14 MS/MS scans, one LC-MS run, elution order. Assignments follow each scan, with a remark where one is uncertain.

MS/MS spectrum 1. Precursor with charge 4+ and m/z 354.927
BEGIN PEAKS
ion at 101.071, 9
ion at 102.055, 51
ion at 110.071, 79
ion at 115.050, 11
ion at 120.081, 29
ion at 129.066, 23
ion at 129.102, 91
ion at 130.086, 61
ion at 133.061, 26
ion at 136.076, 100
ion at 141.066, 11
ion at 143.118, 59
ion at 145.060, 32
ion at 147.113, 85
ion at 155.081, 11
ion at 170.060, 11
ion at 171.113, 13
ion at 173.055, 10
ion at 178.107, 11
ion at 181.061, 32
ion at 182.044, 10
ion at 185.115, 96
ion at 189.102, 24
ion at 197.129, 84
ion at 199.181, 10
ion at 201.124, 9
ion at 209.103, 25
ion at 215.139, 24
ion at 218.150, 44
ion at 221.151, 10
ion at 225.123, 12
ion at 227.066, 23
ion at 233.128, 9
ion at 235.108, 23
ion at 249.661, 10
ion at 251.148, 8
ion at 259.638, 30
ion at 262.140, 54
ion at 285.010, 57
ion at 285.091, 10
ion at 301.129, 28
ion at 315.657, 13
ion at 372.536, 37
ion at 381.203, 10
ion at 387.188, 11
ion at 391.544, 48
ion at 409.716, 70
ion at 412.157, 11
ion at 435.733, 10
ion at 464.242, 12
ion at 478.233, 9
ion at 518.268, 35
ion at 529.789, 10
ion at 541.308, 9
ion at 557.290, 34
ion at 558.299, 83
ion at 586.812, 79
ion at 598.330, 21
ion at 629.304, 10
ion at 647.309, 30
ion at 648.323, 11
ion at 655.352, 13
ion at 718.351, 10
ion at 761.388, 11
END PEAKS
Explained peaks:
mz,ion
101.07,internal GA-CO
102.06,a1+
110.07,Imm-H
115.05,internal GG
129.07,internal GA
129.10,y1-H2O+
130.09,y1-NH3+
136.08,Imm-Y
145.06,internal N[Deamidated]G-CO
147.11,y1+
173.06,internal N[Deamidated]G
178.11,y3++
201.12,y2-NH3+
209.10,internal HA
218.15,y2+
227.07,b2-H2O+
259.64,y4++
301.13,internal YH
372.54,y10+++
391.54,y11+++
518.27,y4+
529.79,y9++
558.30,y10++
586.81,y11++
629.30,y5-H2O+
647.31,y5+
718.35,y6+
Proposed peptides:
#1 EN[Deamidated]GGARLAEYHAK | confident
Molecular formula: C60H93N19O21 | Calculated mass: 1415.6793 Da | Bond coverage: 9 of 12 | Neutral mass: 1415.679 Da | Stretches of unproven order: E1-N2, A5-L7

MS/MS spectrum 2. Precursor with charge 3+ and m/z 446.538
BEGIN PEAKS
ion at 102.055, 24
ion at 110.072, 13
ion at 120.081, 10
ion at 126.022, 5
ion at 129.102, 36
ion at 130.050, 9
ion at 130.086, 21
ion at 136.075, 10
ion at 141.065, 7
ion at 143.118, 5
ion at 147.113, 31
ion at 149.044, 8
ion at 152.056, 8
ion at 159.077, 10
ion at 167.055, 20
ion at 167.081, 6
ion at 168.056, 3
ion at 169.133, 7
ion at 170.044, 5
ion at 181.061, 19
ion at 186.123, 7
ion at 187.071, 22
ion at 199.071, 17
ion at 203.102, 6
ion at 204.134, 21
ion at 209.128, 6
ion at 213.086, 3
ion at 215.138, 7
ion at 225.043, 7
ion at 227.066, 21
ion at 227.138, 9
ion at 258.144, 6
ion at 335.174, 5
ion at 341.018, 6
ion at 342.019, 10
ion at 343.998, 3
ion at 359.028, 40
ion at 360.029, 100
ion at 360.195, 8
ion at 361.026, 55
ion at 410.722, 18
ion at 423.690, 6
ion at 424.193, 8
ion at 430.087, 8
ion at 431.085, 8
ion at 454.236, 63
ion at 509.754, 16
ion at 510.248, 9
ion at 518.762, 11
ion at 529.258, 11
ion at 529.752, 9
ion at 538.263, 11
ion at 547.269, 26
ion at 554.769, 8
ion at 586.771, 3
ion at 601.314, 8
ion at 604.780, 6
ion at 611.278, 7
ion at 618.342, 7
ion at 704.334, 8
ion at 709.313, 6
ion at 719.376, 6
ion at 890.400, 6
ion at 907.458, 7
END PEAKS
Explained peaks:
mz,ion
102.06,a1+
129.10,y1-H2O+
130.09,y1-NH3+
147.11,y1+
186.12,y2-H2O+
204.13,y2+
227.07,b2-H2O+
335.17,y3+
360.20,y6++
410.72,y7++
454.24,y8++
509.75,y9-H2O++
510.25,y9-NH3++
518.76,y9++
538.26,y10-H2O++
547.27,y10++
604.78,y11++
719.38,y6+
907.46,y8+
Proposed peptides:
#1 EDGESTDRLMGK | confident
Molecular formula: C52H88N16O23S | Calculated mass: 1336.5929 Da | Bond coverage: 9 of 11 | Neutral mass: 1336.592 Da | Stretches of unproven order: D7-L9

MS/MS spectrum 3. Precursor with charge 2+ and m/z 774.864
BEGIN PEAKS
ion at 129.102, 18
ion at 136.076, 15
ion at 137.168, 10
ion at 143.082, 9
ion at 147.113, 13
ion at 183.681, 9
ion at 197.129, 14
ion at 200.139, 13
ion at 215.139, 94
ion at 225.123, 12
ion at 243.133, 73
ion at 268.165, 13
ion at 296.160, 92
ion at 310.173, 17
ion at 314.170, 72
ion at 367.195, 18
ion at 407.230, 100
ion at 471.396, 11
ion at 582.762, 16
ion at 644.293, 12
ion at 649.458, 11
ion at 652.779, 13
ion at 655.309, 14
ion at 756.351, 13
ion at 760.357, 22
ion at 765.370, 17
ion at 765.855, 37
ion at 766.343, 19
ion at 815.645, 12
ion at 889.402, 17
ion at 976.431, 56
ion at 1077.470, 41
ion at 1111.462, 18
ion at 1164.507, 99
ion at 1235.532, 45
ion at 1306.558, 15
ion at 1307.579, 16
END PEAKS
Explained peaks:
mz,ion
129.10,y1-H2O+
136.08,Imm-Y
143.08,internal AA
147.11,y1+
215.14,a2+
225.12,b2-H2O+
243.13,b2+
296.16,b3-H2O+
310.17,y2+
314.17,b3+
367.20,b4-H2O+
407.23,y3+
582.76,y10++
760.36,y6+
765.86,p-H2O++
766.34,p-NH3++
889.40,y7+
976.43,y8+
1077.47,y9+
1164.51,y10+
1235.53,y11+
1306.56,y12+
Proposed peptides:
#1 ELAASTSEDTHPYK | confident
Molecular formula: C66H101N17O26 | Calculated mass: 1547.7104 Da | Bond coverage: 10 of 13 | Neutral mass: 1547.713 Da | Stretches of unproven order: E1-L2, D9-H11

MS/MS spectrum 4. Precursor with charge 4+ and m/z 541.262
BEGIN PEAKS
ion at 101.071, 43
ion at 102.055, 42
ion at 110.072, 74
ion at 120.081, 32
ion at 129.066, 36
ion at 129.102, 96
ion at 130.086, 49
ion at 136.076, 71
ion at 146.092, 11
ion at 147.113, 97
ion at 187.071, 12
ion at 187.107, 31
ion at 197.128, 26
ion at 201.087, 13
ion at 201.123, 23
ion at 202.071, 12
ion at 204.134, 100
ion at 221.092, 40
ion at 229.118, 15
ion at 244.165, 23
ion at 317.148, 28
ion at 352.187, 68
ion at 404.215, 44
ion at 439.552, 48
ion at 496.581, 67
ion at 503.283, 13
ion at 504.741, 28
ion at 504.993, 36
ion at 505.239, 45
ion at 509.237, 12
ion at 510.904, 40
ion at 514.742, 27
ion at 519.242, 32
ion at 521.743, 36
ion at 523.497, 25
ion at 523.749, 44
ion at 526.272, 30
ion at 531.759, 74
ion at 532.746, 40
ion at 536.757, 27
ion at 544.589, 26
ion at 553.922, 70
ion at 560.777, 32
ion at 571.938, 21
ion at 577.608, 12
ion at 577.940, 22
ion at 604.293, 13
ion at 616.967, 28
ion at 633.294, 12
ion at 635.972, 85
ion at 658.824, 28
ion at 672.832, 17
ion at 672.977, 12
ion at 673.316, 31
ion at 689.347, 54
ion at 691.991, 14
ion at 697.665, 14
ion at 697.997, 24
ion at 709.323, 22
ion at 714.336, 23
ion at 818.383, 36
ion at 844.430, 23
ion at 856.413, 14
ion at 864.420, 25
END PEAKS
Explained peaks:
mz,ion
101.07,a2+
102.06,Imm-E
110.07,Imm-H
129.07,b2+
129.10,y1-H2O+
130.09,y1-NH3+
147.11,y1+
187.07,internal AD
187.11,y2-NH3+
201.09,internal AE
201.12,internal EV-CO
204.13,y2+
229.12,internal EV
404.22,y4+
503.28,y5+
510.90,b15+++
521.74,y10++
536.76,p-H2O++++
553.92,b16+++
560.78,b11++
604.29,b12++
616.97,y17+++
635.97,y18+++
672.83,b13++
689.35,y7+
697.67,y20+++
698.00,y20+++ isotope
818.38,y8+
856.41,y16++
Proposed peptides:
#1 AGQGHDVLRADSHEGEVAEGK | confident
Molecular formula: C88H140N30O34 | Calculated mass: 2161.0148 Da | Bond coverage: 14 of 20 | Neutral mass: 2161.019 Da | Stretches of unproven order: D6-D11, A18-E19

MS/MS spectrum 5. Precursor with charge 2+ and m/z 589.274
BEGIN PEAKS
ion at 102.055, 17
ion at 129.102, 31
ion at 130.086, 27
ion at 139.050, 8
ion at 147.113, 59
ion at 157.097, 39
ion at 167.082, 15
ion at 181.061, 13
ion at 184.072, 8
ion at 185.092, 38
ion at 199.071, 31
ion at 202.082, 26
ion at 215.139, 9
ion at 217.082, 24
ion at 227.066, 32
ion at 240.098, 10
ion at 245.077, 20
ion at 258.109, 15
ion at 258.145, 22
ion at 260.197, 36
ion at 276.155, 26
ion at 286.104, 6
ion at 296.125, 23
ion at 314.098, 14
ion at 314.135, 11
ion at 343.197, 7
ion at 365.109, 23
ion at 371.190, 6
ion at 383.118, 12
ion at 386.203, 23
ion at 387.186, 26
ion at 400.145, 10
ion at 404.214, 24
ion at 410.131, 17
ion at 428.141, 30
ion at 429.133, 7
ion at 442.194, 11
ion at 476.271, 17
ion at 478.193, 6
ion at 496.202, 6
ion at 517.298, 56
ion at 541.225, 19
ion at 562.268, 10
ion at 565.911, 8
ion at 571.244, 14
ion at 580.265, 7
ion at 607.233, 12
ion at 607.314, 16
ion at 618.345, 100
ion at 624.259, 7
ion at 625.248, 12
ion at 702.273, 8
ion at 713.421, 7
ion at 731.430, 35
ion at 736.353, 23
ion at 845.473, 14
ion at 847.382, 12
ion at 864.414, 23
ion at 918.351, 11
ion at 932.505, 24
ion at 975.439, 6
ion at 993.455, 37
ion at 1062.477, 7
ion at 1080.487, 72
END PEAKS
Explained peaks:
mz,ion
102.06,Imm-E
129.10,y1-H2O+
130.09,y1-NH3+
147.11,y1+
157.10,a2+
167.08,b2-H2O+
185.09,b2+
260.20,y2+
296.13,b3-H2O+
314.14,b3+
442.19,b4+
476.27,y4+
580.27,p-H2O++
607.31,y5+
702.27,b6+
736.35,y6+
847.38,y7-NH3+
864.41,y7+
918.35,b8+
975.44,y8-H2O+
993.46,y8+
1062.48,y9-H2O+
1080.49,y9+
Proposed peptides:
#1 PSEQEMSEIK | confident
Molecular formula: C48H80N12O20S | Calculated mass: 1176.5333 Da | Bond coverage: 8 of 9 | Neutral mass: 1176.533 Da | Stretches of unproven order: S7-E8

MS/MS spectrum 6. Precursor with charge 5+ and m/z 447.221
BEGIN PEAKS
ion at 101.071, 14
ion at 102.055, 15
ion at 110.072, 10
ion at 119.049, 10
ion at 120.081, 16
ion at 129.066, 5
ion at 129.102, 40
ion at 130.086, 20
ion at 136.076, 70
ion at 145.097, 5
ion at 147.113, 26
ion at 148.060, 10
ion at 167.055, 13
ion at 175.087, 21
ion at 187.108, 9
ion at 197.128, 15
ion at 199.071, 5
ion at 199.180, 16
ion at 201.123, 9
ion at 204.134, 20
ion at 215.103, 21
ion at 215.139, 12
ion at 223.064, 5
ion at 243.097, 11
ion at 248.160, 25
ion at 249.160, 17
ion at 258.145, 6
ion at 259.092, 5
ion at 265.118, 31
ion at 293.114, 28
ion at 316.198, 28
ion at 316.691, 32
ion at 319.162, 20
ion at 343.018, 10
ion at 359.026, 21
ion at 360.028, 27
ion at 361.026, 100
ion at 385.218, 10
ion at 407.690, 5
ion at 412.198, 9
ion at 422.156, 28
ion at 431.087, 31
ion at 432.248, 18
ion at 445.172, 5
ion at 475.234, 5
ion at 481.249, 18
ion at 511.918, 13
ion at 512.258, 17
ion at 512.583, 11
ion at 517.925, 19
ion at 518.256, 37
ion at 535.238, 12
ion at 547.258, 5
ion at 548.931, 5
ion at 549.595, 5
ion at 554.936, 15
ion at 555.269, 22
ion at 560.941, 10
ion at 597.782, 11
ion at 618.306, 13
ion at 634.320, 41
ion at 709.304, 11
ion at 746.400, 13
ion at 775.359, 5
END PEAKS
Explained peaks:
mz,ion
101.07,Imm-Q
102.06,Imm-E
110.07,Imm-H
129.10,y1-H2O+
130.09,y1-NH3+
136.08,Imm-Y
147.11,y1+
248.16,y2+
265.12,a2+
293.11,b2+
316.69,y5++
385.22,internal DLR
422.16,b3+
481.25,y13+++
535.24,b4+
Proposed peptides:
#1 YEELQQTAGRHGDDLRN[Deamidated]TK | unlikely
#2 YEELQQTAGRHGDDLRNTK via the M+1 peak | unlikely
#3 YEELQQ[Deamidated]TAGRHGDDLRNTK | unlikely
#4 YEELQ[Deamidated]QTAGRHGDDLRNTK | unlikely
Neutral mass: 2231.069 Da

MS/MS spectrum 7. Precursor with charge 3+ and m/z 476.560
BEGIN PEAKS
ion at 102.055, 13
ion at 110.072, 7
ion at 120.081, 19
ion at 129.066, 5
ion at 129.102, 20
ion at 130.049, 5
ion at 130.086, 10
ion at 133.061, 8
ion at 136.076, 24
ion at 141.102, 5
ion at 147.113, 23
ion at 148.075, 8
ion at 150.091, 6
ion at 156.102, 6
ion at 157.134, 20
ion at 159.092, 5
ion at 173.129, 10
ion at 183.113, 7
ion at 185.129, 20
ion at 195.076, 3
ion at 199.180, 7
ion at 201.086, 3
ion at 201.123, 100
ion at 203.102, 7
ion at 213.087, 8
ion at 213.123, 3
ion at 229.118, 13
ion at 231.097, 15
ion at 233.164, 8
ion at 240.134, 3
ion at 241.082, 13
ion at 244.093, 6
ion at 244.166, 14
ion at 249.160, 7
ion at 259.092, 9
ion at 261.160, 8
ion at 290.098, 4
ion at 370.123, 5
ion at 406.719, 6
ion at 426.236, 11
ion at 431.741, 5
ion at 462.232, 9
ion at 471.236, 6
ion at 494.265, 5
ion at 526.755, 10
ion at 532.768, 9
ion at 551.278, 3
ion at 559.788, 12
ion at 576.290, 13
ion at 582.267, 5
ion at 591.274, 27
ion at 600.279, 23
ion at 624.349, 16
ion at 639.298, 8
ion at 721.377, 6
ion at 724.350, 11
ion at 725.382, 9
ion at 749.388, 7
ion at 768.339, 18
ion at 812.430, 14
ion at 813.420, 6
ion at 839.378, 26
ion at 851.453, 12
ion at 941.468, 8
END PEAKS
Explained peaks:
mz,ion
102.06,Imm-E
120.08,Imm-F
129.10,y1-H2O+
130.09,y1-NH3+
147.11,y1+
201.12,a2+
229.12,b2+
406.72,y7++
462.23,y8-H2O++
471.24,y8++
526.76,y9-H2O++
591.27,y10-H2O++
600.28,y10++
624.35,y5+
725.38,y6+
812.43,y7+
941.47,y8+
Proposed peptides:
#1 DIQ[Deamidated]EESTFSSRK | confident
Molecular formula: C59H94N16O25 | Calculated mass: 1426.6576 Da | Bond coverage: 6 of 11 | Neutral mass: 1426.658 Da | Stretches of unproven order: D1-I2, Q3-E4, F8-R11

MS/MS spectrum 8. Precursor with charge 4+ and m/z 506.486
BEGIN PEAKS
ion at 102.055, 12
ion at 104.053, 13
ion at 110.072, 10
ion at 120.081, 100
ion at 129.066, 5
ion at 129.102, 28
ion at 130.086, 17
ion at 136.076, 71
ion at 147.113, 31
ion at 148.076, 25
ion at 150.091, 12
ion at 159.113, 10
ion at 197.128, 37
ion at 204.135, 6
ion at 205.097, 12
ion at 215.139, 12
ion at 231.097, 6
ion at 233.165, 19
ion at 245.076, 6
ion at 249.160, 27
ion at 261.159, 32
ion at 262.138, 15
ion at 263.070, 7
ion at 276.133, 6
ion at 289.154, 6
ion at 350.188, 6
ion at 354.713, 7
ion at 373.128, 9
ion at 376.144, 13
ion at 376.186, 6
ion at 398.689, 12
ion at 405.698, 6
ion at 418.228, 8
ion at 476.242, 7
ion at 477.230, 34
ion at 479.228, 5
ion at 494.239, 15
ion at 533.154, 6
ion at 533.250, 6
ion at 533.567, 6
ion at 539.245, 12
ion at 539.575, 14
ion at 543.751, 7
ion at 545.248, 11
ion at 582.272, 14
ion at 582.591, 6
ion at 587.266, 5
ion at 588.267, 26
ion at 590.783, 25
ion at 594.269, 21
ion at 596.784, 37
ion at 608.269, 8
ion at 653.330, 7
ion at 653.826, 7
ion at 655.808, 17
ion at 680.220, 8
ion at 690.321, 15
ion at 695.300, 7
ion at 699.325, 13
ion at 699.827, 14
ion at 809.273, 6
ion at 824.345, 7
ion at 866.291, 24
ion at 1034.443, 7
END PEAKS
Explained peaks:
mz,ion
102.06,a1+
104.05,Imm-M
110.07,Imm-H
120.08,Imm-F
129.10,y1-H2O+
130.09,y1-NH3+
147.11,y1+
215.14,a2+
262.14,y2+
376.19,y3+
476.24,b8-H2O++
477.23,y4+
545.25,y14+++
594.27,y15+++
608.27,y5+
655.81,b11-H2O++
695.30,y6+
699.33,b12-H2O++
699.83,b12-NH3++
824.35,y7+
Proposed peptides:
#1 ELFQTRGHTEESMTNDK | confident
Molecular formula: C83H131N25O32S | Calculated mass: 2021.9113 Da | Bond coverage: 9 of 16 | Neutral mass: 2021.915 Da | Stretches of unproven order: E1-L2, Q4-E10

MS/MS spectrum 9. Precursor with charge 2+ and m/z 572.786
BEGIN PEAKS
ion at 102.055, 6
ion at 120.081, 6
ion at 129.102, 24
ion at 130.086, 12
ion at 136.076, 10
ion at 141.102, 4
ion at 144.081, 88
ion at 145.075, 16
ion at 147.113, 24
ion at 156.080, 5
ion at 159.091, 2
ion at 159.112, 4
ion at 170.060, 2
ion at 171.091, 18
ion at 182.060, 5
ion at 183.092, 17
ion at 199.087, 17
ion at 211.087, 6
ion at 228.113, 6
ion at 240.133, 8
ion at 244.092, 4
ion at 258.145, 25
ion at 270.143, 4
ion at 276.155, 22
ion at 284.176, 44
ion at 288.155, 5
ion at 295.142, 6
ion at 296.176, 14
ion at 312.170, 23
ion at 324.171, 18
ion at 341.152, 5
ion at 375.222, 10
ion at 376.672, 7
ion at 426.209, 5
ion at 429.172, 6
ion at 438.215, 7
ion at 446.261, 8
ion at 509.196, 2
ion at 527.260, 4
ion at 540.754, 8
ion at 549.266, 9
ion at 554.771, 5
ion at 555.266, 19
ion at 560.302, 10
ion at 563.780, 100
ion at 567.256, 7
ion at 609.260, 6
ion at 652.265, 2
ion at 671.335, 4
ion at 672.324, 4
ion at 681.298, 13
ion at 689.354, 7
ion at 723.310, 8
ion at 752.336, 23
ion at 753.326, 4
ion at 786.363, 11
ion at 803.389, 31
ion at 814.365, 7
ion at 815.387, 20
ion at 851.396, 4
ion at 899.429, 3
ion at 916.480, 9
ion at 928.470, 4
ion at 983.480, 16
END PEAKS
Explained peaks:
mz,ion
102.06,Imm-E
129.10,y1-H2O+
130.09,y1-NH3+
147.11,y1+
159.09,Imm-W
244.09,internal NE
258.15,y2-H2O+
276.16,y2+
324.17,b2-H2O+
375.22,y3+
429.17,internal NENA
438.22,b3-H2O+
446.26,y4+
560.30,y5+
563.78,p-H2O++
567.26,b4-H2O+
671.34,y6-H2O+
672.32,y6-NH3+
681.30,b5-H2O+
689.35,y6+
752.34,b6-H2O+
753.33,b6-NH3+
786.36,y7-NH3+
803.39,y7+
851.40,b7-H2O+
916.48,y8+
Proposed peptides:
#1 [Acetyl]-WLNENAVEK | confident
Molecular formula: C51H77N13O17 | Calculated mass: 1143.5560 Da | Bond coverage: 8 of 8 | Neutral mass: 1143.557 Da | Stretches of unproven order: none

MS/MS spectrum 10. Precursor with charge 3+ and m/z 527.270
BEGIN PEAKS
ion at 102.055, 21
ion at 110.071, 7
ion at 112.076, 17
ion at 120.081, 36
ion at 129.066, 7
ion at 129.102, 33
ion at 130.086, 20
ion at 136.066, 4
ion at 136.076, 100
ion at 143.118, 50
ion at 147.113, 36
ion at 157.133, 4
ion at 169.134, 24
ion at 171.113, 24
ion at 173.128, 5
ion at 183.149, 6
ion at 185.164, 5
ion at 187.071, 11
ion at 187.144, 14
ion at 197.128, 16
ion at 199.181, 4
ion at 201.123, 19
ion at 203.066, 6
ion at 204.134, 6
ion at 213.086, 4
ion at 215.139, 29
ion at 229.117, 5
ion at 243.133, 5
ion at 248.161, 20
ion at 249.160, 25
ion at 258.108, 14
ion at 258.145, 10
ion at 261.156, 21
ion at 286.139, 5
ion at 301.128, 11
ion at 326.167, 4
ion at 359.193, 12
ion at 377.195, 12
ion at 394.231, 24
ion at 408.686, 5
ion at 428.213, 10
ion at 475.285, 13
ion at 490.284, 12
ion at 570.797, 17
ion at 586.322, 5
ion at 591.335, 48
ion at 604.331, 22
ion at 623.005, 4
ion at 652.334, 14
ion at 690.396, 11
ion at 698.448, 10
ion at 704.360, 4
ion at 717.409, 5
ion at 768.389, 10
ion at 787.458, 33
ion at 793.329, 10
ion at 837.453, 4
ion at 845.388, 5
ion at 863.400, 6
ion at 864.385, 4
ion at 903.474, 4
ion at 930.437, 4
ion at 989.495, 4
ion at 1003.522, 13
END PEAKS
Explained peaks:
mz,ion
102.06,Imm-E
129.07,internal AG
129.10,y1-H2O+
130.09,y1-NH3+
136.08,Imm-Y
143.12,a2+
147.11,y1+
169.13,internal PV-CO
171.11,b2+
173.13,internal VT-CO
187.07,internal GE
187.14,internal TL-CO
197.13,internal PV
201.12,internal VT
203.07,internal SD
213.09,internal DP
215.14,internal TL
243.13,internal LE
248.16,y2+
258.11,internal AGE
359.19,y3-H2O+
394.23,y7++
428.21,b5+
490.28,y4+
591.34,y5+
690.40,y6+
787.46,y7+
793.33,b8+
989.50,y9+
Proposed peptides:
#1 AVAGEYSDPVTLETK | probable
Molecular formula: C69H110N16O26 | Calculated mass: 1578.7777 Da | Bond coverage: 9 of 14 | Neutral mass: 1578.788 Da | Stretches of unproven order: A1-V2, A3-E5, S7-D8, L12-E13

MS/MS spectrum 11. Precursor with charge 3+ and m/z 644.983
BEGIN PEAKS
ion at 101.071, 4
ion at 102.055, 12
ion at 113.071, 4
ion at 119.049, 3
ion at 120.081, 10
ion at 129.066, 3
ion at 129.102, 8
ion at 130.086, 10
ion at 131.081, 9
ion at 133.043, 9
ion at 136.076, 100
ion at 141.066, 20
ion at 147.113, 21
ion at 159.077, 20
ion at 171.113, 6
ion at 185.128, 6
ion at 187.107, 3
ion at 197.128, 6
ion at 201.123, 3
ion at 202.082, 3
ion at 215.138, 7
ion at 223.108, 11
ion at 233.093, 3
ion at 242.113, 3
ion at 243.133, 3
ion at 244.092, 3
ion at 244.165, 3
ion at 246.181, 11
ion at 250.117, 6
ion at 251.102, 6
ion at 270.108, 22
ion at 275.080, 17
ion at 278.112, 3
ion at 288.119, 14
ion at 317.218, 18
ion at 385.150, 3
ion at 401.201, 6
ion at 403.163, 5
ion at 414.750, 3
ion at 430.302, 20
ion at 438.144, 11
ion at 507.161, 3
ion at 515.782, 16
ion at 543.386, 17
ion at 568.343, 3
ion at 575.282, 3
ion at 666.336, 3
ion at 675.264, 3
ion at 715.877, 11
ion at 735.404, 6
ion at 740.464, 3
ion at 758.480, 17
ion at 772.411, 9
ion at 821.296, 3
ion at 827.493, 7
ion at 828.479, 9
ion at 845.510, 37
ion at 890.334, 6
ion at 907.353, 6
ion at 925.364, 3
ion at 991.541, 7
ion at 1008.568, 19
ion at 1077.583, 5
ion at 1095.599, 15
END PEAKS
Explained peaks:
mz,ion
102.06,Imm-E
129.10,y1-H2O+
130.09,y1-NH3+
131.08,a2+
133.04,Imm-C(cam)
136.08,Imm-Y
141.07,b2-H2O+
147.11,y1+
159.08,b2+
171.11,internal AV
185.13,internal LA
197.13,internal TI-H2O
202.08,internal SN
215.14,internal TI
223.11,internal YS-CO
233.09,internal YS-H2O
243.13,internal EI
246.18,y2+
250.12,internal NY-CO
251.10,internal YS
270.11,b3-H2O+
275.08,internal C[Carbamidomethyl]N
278.11,internal NY
288.12,b3+
317.22,y3+
385.15,internal EIC[Carbamidomethyl]-H2O
401.20,b4+
403.16,internal EIC[Carbamidomethyl]
414.75,y8-NH3++
430.30,y4+
438.14,internal C[Carbamidomethyl]NY
543.39,y5+
740.46,y7-H2O+
758.48,y7+
827.49,y8-H2O+
828.48,y8-NH3+
845.51,y8+
907.35,b8-H2O+
925.36,b8+
991.54,y9-NH3+
1008.57,y9+
1077.58,y10-H2O+
1095.60,y10+
Proposed peptides:
#1 GTEIC[Carbamidomethyl]NYSYSNTILAVK | confident
Molecular formula: C84H133N21O29S | Calculated mass: 1931.9299 Da | Bond coverage: 12 of 16 | Neutral mass: 1931.927 Da | Stretches of unproven order: G1-T2, C5-Y7, N11-T12

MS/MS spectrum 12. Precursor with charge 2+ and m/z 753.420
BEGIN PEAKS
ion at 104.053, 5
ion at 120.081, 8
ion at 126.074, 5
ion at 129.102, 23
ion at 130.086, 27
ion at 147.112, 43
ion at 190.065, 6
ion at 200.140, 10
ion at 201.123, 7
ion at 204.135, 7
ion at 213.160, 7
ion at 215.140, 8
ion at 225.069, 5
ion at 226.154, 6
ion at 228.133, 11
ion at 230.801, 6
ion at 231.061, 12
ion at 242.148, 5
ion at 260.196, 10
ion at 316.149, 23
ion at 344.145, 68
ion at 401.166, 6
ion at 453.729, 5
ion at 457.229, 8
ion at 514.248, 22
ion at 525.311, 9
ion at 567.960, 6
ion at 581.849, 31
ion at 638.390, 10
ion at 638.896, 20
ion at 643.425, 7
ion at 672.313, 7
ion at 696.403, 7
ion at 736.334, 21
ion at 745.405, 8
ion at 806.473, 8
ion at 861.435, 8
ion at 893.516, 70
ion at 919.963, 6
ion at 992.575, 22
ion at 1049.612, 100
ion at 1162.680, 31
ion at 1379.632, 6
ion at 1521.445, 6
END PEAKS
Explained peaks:
mz,ion
129.10,y1-H2O+
130.09,y1-NH3+
147.11,y1+
231.06,b2+
260.20,y2+
316.15,a3+
344.15,b3+
457.23,b4+
514.25,b5+
525.31,y9++
581.85,y10++
638.39,y11++
643.43,y5+
893.52,y7+
992.58,y8+
1049.61,y9+
1162.68,y10+
Proposed peptides:
#1 DDILGVSYNRLIK | confident
Molecular formula: C67H112N18O21 | Calculated mass: 1504.8249 Da | Bond coverage: 8 of 12 | Neutral mass: 1504.825 Da | Stretches of unproven order: S7-Y8, N9-L11

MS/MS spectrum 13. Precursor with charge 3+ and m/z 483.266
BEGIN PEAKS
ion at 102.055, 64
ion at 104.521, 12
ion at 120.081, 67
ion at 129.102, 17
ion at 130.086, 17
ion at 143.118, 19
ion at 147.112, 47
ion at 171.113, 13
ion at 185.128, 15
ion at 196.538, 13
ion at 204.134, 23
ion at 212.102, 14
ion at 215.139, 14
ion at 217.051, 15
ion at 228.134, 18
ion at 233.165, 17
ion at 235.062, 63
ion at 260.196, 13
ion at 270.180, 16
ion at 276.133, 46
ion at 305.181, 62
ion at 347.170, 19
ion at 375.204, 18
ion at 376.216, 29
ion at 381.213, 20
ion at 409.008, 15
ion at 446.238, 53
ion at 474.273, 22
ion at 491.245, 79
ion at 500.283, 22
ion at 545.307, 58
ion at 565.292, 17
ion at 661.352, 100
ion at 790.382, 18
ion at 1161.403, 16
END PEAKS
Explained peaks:
mz,ion
102.06,Imm-E
120.08,Imm-F
129.10,y1-H2O+
130.09,y1-NH3+
143.12,internal VA-CO
147.11,y1+
171.11,internal VA
185.13,internal AI
204.13,y2+
228.13,internal QV
270.18,internal VVA
276.13,b2+
305.18,y3+
375.20,b3+
376.22,y4+
474.27,b4+
491.25,y5+
545.31,b5+
661.35,y7+
790.38,y8+
Proposed peptides:
#1 FQVVAIEGLDATGK | confident
Molecular formula: C65H106N16O21 | Calculated mass: 1446.7718 Da | Bond coverage: 11 of 13 | Neutral mass: 1446.776 Da | Stretches of unproven order: F1-Q2, G8-L9

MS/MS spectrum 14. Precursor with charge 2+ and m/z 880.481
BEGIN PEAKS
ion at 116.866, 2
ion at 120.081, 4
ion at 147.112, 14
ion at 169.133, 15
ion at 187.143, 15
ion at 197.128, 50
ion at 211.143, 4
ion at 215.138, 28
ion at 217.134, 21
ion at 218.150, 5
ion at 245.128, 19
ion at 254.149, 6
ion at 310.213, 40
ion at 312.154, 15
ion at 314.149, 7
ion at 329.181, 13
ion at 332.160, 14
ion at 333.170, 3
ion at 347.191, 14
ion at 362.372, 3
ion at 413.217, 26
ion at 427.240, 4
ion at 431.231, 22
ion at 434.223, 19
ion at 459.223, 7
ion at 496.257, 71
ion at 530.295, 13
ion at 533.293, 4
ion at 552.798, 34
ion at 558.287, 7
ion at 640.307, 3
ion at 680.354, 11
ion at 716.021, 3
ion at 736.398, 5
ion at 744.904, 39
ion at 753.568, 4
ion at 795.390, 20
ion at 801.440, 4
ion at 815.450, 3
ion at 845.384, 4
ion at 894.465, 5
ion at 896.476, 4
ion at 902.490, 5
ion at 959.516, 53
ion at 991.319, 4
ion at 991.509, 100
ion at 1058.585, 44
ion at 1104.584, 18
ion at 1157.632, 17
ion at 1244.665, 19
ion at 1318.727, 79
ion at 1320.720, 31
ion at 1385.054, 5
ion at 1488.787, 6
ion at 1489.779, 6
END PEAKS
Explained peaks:
mz,ion
120.08,Imm-F
147.11,y1+
310.21,internal LPV
312.15,internal PVD
314.15,b3+
333.17,y3+
434.22,y4+
459.22,internal PVDF
496.26,y9++
533.29,y5+
552.80,y10++
558.29,internal PVDFV
680.35,y6+
795.39,y7+
894.47,y8+
991.51,y9+
1104.58,y10+
1318.73,y12+
Proposed peptides:
#1 [Carbamyl]-NGVKITLPVDFVTADK | probable
Molecular formula: C79H130N20O25 | Calculated mass: 1758.9516 Da | Bond coverage: 11 of 15 | Neutral mass: 1758.947 Da | Stretches of unproven order: N1-V3, I5-T6, A14-D15

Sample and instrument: Sampled organism(s): Homo sapiens. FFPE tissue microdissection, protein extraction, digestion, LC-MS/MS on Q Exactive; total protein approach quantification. Sample conditions: material: colorectal tissue, microdissected cells (FFPE); clinical group: cancer. Protease: trypsin. Dissociation method: HCD.